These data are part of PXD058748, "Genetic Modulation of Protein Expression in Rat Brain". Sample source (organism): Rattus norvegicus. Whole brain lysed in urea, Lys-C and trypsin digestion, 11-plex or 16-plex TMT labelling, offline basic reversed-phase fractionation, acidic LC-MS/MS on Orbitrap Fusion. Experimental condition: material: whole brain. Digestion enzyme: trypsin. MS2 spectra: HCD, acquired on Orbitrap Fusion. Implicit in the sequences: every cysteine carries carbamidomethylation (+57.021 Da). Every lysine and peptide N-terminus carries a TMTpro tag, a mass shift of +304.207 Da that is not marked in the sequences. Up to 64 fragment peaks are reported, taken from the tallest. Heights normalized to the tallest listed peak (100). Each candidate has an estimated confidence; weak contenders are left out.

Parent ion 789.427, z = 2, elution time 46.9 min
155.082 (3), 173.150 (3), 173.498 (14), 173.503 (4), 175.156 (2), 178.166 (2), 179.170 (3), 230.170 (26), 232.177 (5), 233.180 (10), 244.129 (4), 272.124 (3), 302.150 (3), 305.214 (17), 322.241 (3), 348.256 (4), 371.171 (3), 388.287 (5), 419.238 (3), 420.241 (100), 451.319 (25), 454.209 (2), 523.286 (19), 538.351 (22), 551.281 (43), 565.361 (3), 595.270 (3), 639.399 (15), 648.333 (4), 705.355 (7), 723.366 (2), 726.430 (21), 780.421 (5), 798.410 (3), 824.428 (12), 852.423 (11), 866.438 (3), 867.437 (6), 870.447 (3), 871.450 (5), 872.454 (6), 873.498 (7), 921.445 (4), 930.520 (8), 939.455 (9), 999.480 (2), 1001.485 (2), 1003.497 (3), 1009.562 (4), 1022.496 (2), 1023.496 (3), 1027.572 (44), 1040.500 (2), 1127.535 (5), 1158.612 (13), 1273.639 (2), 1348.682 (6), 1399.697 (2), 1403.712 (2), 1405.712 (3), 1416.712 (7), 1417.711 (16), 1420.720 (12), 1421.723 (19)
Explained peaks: int PG (155.082), int PGF (302.150), intact tag (305.214), b1 (420.241), y1 (451.319), a2 (523.286), y2 (538.351), b2 (551.281), y3 (639.399), b3 (648.333), b4 (705.355), y4 (726.430), precursor-H2O++ (780.421), a5 (824.428), b5 (852.423), y5 (873.498), b6-H2O (921.445), y6 (930.520), b6 (939.455), y7-H2O (1009.562), b7-H2O (1022.496), y7 (1027.572), b7 (1040.500), b8 (1127.535), y8 (1158.612)
Best hit: DMPGFSTSK [99%]
PTMs: only the fixed ones
Chemical formula: C57[13C]14H114N12[15N]4O21S
Theoretical neutral mass: 1576.8416 Da
Matched intensity: 66%
Bond coverage: 8 of 8
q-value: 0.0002
Protein's organism: Rattus norvegicus
Observed mass: 1576.839 Da
Residues whose order the peaks leave open: none